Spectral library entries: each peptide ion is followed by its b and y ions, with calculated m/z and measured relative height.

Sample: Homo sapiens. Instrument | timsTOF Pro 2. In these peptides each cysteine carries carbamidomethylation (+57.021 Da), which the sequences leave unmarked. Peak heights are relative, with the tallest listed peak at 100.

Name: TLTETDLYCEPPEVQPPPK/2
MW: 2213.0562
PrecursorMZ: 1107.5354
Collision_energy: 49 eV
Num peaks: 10
438.271 89 y4
445.229 79 b4
661.304 46 b6
665.398 36 y6
774.388 33 b7
937.451 33 b8
988.546 100 y9
1226.525 33 b10
1277.620 23 y11
1440.683 25 y12

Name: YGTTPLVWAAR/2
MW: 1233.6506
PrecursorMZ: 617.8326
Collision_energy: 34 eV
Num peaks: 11
423.187 95 b4
503.272 100 y4
602.341 47 y5
633.324 66 b6
715.425 91 y6
812.478 67 y7
913.525 79 y8
989.509 41 b9
1014.573 42 y9
1060.546 64 b10
1071.595 64 y10

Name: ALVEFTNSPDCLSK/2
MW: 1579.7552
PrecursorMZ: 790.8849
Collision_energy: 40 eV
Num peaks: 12
284.197 50 b3
413.239 22 b4
507.260 33 y4
560.308 48 b5
622.286 45 y5
719.339 100 y6
806.371 71 y7
862.430 41 b8
920.414 31 y8
1021.462 51 y9
1168.530 15 y10
1297.573 24 y11

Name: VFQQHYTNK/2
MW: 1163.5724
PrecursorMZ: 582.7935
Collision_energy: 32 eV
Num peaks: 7
375.203 93 b3
525.267 70 y4
640.320 74 b5
662.326 100 y5
790.384 65 y6
918.443 53 y7
1018.474 9 b8

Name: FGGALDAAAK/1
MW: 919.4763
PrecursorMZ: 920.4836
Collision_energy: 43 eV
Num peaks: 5
360.224 43 y4
475.251 100 y5
632.304 45 b7
703.341 20 b8
774.378 34 b9

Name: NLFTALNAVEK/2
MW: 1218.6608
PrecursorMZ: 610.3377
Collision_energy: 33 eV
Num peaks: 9
375.203 38 b3
375.224 25 y3
476.250 40 b4
560.304 100 y5
673.388 49 y6
744.425 26 y7
845.452 33 b8
845.473 81 y8
992.541 25 y9

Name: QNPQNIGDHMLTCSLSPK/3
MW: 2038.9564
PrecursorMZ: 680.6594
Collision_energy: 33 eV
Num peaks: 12
587.291 63 y10(2+)
673.316 35 y12(2+)
675.317 77 b12(2+)
691.344 19 y6
729.858 78 y13(2+)
786.879 61 y14(2+)
792.392 100 y7
899.435 31 y16(2+)
905.476 49 y8
956.456 80 y17(2+)
1036.517 5 y9
1345.624 50 y12